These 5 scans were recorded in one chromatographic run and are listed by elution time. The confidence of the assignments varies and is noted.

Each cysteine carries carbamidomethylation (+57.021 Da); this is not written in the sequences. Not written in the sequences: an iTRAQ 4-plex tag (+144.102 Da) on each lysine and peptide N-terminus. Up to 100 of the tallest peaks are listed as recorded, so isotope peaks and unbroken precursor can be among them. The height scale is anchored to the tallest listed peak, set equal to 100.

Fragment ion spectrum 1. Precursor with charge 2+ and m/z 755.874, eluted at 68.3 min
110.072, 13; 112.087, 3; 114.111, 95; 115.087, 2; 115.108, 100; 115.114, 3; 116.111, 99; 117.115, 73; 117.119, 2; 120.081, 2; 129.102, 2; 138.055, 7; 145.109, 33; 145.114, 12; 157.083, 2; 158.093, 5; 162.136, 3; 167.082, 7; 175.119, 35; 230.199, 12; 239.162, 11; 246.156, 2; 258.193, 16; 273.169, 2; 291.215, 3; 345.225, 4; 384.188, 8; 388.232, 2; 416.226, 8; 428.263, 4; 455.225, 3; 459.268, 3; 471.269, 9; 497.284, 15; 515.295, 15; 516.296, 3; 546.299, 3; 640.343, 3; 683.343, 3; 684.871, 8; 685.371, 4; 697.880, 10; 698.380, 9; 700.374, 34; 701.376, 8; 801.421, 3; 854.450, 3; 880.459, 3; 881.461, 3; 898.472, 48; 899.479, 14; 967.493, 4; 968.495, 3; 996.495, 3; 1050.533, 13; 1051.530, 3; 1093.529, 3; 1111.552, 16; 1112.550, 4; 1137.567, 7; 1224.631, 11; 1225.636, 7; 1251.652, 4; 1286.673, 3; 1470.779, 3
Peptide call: LSTS[Phospho]PTPGSAAAAR
Confidence: 95%
Fragment annotation:
112.09  immonium R-17
114.11  reporter ion
115.11  reporter ion
115.11  reporter ion
116.11  reporter ion
117.12  reporter ion
117.12  reporter ion
145.11  whole tag
158.09  y1-17
175.12  y1
230.20  a1
246.16  y2
258.19  b1
345.23  b2
384.19  internal PGSAA
388.23  y4
428.26  b3-18
455.23  internal PGSAAA
459.27  y5
515.30  b4-98
516.30  b4-98+i
546.30  y6
683.34  y8-17
700.37  y8
701.38  y8+i
801.42  y9
880.46  y10-18
881.46  y10-18+i
898.47  y10
899.48  y10+i
967.49  y11-98
968.50  y11-98+i

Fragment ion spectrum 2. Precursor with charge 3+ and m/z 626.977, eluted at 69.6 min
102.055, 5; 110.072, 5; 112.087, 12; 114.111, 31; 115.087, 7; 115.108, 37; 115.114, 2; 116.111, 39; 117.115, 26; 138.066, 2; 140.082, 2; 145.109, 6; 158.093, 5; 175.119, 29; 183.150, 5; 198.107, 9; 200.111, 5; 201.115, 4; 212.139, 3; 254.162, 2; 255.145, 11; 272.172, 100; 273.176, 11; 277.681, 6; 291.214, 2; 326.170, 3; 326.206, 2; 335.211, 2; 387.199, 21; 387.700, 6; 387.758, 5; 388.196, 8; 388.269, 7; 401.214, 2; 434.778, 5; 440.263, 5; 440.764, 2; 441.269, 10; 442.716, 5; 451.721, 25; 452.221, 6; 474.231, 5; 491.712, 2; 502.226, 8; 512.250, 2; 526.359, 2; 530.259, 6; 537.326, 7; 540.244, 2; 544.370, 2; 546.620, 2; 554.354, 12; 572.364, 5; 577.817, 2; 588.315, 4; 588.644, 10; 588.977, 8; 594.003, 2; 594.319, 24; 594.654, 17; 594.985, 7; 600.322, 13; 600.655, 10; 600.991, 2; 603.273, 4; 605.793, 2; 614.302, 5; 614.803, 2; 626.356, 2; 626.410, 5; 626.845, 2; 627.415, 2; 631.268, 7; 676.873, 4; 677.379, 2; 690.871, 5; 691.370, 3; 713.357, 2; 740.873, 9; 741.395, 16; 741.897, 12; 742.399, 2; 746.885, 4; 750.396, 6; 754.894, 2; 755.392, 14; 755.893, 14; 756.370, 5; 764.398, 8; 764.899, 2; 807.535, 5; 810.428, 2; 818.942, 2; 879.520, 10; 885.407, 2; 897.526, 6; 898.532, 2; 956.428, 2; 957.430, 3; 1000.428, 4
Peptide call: RAS[Phospho]LPLDESREEPR
Confidence: 99%
Fragment annotation:
102.06  immonium E
112.09  immonium R-17
114.11  reporter ion
115.11  reporter ion
115.11  reporter ion
116.11  reporter ion
117.12  reporter ion
145.11  whole tag
158.09  y1-17
175.12  y1
254.16  y2-18
255.15  y2-17
272.17  y2
273.18  y2+i
277.68  b4-98^2
326.17  internal PLD
326.21  b5-98^2
387.20  y6^2
387.70  y6^2+i
401.21  y3
440.26  b7-98^2
440.76  b7-98^2+i
441.27  b3-98
442.72  y7-18^2
451.72  y7^2
452.22  y7^2+i
502.23  internal ESRE
512.25  y4-18
530.26  y4
554.35  b4-98
594.32  p-98^3
594.65  p-98^3+i
594.99  p-98^3+2i
605.79  y10-17^2
614.30  y10^2
614.80  y10^2+i
690.87  b11-98^2
691.37  b11-98^2+i
740.87  y13-98^2
756.37  y6-17
879.52  b7-98
885.41  y7-17
1000.43  y8-17

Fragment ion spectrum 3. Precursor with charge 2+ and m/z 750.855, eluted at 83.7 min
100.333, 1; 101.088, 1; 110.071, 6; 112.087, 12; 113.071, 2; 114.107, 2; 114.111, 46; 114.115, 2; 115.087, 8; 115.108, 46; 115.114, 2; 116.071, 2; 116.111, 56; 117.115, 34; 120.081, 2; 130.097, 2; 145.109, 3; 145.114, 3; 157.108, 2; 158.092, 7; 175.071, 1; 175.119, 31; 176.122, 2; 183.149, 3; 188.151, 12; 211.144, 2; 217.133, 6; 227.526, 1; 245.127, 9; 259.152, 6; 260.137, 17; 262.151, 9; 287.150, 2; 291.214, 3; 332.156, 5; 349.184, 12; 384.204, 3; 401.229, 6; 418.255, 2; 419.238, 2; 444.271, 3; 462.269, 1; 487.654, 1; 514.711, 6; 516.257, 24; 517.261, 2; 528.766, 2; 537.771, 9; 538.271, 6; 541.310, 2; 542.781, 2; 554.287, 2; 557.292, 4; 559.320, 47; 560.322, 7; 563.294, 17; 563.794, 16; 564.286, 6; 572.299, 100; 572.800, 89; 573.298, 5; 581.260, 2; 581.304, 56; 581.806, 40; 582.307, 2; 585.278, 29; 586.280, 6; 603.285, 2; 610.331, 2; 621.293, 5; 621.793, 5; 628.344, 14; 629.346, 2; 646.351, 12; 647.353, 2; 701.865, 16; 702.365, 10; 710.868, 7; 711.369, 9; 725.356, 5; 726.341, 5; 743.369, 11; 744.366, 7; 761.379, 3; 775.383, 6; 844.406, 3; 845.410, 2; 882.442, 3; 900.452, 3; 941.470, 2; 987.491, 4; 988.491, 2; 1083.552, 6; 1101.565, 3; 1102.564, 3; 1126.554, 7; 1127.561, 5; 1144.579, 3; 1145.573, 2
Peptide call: DPFRDS[Phospho]PLSSR
Confidence: 99%
Fragment annotation:
112.09  immonium R-17
114.11  reporter ion
114.11  reporter ion
114.12  reporter ion
115.11  reporter ion
115.11  reporter ion
116.11  reporter ion
117.12  reporter ion
120.08  immonium F
145.11  whole tag
157.11  y1-18
158.09  y1-17
175.07  internal SS
175.12  y1
176.12  y1+i
183.15  internal PL-28
211.14  internal PL
245.13  y2-17
260.14  b1
262.15  y2
332.16  y3-17
349.18  y3
401.23  internal PFR
462.27  y4
516.26  internal PFRD
517.26  internal PFRD+i
541.31  y5-18
559.32  y5
560.32  y5+i
572.30  y10-98^2
572.80  y10-98^2+i
573.30  y10-98^2+2i
621.29  y10^2
621.79  y10^2+i
628.34  y6-98
629.35  y6-98+i
701.87  p-98^2
702.37  p-98^2+i
743.37  y7-98
775.38  b5
844.41  b6-98
845.41  b6-98+i

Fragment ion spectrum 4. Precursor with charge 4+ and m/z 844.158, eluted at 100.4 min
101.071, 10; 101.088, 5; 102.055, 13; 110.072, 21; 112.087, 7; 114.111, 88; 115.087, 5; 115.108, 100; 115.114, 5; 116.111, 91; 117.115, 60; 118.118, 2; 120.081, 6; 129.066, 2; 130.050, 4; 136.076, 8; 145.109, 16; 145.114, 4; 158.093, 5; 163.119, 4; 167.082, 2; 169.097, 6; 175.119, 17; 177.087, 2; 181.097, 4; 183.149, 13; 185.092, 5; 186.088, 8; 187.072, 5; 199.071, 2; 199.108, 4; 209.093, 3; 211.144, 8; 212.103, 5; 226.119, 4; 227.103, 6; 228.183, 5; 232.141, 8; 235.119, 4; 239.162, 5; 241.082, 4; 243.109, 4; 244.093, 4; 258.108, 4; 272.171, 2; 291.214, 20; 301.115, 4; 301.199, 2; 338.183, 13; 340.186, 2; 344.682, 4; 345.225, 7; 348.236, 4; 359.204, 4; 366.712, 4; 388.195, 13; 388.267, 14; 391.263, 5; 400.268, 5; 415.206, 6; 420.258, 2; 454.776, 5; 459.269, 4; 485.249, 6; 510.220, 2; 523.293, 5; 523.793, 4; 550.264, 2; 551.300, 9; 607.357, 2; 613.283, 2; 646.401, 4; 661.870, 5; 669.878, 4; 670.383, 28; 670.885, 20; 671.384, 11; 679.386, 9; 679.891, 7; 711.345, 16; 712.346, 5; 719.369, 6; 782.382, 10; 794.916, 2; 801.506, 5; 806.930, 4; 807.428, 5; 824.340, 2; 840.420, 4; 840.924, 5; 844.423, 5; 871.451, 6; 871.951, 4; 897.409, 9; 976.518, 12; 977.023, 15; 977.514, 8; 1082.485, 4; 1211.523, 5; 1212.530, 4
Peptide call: DQPPEADGQELPLEASDPESRS[Phospho]PLSGRK
Confidence: 60%
Could also be: DQPPEADGQELPLEASDPES[Phospho]RSPLSGRK (prob. 25%)
Positional isomers that this scan does not fully resolve.
Fragment annotation (best match):
101.07  immonium Q
102.06  immonium E
112.09  immonium R-17
114.11  reporter ion
115.11  reporter ion
115.11  reporter ion
116.11  reporter ion
117.12  reporter ion
118.12  reporter ion+i
145.11  whole tag
232.14  a1
244.09  internal ADG
291.21  y1
301.12  internal DGQ
340.19  internal ELP
388.20  b2
485.25  b3
510.22  internal PPEAD
613.28  internal PLEASD
670.38  y11-98^2
670.89  y11-98^2+i
671.38  y11-98^2+2i
711.35  b5
712.35  b5+i
719.37  y11^2
782.38  b6
801.51  y6
806.93  y14-98^2
807.43  y14-98^2+i
871.45  y15-98^2
871.95  y15-98^2+i
897.41  b7
976.52  y17-98^2
977.02  y17-98^2+i
1082.49  b9
1211.52  b10
1212.53  b10+i

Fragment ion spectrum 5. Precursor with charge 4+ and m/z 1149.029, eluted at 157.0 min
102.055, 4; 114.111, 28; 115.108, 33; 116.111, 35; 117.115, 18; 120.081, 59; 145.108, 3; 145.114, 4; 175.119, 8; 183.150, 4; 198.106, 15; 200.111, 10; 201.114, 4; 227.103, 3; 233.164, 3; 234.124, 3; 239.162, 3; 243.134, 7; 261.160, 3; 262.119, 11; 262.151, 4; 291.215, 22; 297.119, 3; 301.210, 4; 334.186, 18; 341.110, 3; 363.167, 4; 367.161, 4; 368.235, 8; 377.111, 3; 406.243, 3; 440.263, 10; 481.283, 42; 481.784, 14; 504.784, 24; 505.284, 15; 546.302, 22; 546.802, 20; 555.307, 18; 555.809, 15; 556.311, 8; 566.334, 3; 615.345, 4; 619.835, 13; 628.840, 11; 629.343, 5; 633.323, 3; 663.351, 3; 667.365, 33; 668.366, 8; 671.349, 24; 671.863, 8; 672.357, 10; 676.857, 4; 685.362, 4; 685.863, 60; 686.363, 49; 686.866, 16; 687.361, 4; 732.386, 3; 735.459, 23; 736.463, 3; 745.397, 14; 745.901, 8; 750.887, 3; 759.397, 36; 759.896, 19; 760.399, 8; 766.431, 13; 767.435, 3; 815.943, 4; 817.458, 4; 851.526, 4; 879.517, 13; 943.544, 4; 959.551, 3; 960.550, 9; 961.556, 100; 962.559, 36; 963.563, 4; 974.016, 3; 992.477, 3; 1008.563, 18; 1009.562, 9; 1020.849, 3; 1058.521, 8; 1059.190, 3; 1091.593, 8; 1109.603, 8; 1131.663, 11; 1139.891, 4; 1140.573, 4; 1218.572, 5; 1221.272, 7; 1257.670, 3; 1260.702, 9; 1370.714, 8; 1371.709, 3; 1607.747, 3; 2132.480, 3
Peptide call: RPPGDVLETFNFLENADDS[Phospho]DEEENDM[Oxidation]IEGIPEGKDK
Confidence: 99%
Fragment annotation:
102.06  immonium E
114.11  reporter ion
115.11  reporter ion
116.11  reporter ion
117.12  reporter ion
120.08  immonium F
145.11  whole tag
227.10  internal PE
233.16  internal FL-28
234.12  internal FN-28
243.13  internal LE
261.16  internal FL
262.12  internal FN
291.22  y1
301.21  b1
334.19  b5^2
363.17  internal TFN
367.16  internal PPGD
368.24  y4^2
377.11  internal NDM[Oxidation]
406.24  y2
440.26  b7^2
481.28  y6^2
481.78  y6^2+i
504.78  b8^2
505.28  b8^2+i
546.30  b9-18^2
546.80  b9-18^2+i
555.31  b9^2
555.81  b9^2+i
556.31  b9^2+2i
566.33  y8^2
619.84  b10-18^2
628.84  b10^2
629.34  b10^2+i
667.37  b5
668.37  b5+i
671.35  internal PEGKD
672.36  internal PEGKD+i
676.86  b11-18^2
685.86  b11^2
686.36  b11^2+i
686.87  b11^2+2i
687.36  b11^2+3i
735.46  y4
736.46  y4+i
750.89  b12-17^2
759.40  b12^2
759.90  b12^2+i
760.40  b12^2+2i
766.43  b6
767.44  b6+i
815.94  b13^2
851.53  a7
879.52  b7
943.54  y6-18
961.56  y6
962.56  y6+i
963.56  y6+2i
1008.56  b8
1009.56  b8+i
1091.59  b9-18
1109.60  b9
1131.66  y8
1260.70  y9
1370.71  b11
1371.71  b11+i

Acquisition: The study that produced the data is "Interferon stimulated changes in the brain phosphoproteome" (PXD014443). Source species: Mus musculus. Experimental condition: material: primary astrocytes; extract: singly phosphorylated peptides; fraction: 2. Digestion of the proteins employed trypsin. Mass spectrometer: Q Exactive.